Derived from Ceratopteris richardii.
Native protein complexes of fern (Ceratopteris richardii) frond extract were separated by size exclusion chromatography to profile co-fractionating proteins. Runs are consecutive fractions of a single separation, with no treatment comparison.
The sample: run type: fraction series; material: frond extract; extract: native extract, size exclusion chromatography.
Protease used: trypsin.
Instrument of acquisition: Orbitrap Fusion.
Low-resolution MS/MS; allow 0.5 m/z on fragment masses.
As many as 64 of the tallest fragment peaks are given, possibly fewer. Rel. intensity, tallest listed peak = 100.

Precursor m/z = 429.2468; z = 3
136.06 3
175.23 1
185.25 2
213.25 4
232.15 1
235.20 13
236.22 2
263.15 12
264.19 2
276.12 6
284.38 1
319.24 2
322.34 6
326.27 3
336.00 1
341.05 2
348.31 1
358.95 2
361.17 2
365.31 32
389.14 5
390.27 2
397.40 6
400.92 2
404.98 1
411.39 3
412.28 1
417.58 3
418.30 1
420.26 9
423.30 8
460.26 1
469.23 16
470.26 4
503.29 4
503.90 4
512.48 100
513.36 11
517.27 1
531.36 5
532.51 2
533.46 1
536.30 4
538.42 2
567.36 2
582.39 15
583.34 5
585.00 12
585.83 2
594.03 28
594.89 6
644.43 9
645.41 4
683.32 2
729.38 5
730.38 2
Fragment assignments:
469.23: y8^2
512.48: y9^2 +S
594.03: y10^2 +Y
263.15: b2 +VY
585.00: y10-H2O^2
235.20: a2
423.30: p-H2O^3
136.06: Y immonium
Rank 1: VYSQLQHLIGK [near certain, 98%]
Modifications: none | Molecular formula: C59H96N16O16 | Monoisotopic mass: 1284.7190 Da | Share of listed intensity explained: 49% | Bonds covered: 3 of 10 | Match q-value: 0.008 | Measured neutral mass: 1284.719 Da | Residues the ladder does not order: Q4-K11